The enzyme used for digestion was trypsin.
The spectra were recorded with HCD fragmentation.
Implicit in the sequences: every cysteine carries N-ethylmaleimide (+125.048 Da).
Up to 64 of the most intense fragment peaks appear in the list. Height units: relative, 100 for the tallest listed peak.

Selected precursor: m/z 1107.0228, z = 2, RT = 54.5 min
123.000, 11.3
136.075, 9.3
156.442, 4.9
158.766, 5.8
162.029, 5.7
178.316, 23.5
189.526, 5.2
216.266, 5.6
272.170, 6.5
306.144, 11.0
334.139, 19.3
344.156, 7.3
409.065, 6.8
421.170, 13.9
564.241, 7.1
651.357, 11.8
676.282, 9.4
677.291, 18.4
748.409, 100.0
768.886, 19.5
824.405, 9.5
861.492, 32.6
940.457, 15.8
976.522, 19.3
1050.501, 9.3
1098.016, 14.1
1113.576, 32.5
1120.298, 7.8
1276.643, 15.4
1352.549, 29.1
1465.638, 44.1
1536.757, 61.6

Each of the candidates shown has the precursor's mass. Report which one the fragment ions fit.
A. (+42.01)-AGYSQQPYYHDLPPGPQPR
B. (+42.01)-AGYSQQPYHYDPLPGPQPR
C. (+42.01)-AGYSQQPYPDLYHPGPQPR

Answer: A
b and y ions that find a matching peak: 16 for A, 13 for B and 10 for C.

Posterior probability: 99%
Peak annotations:
y7	748.41
y13	1536.76
b12	1465.64
y8	861.49
y10	1113.58
b11	1352.55
y13++	768.89
b3	334.14
y9	976.52
b6	677.29
y16++	940.46
y11	1276.64
precursor-H2O++	1098.02
b4	421.17
y6	651.36
a3	306.14
y14-NH3++	824.41
imm(Y)	136.08
y18++	1050.50
int. SQQ	344.16
y2	272.17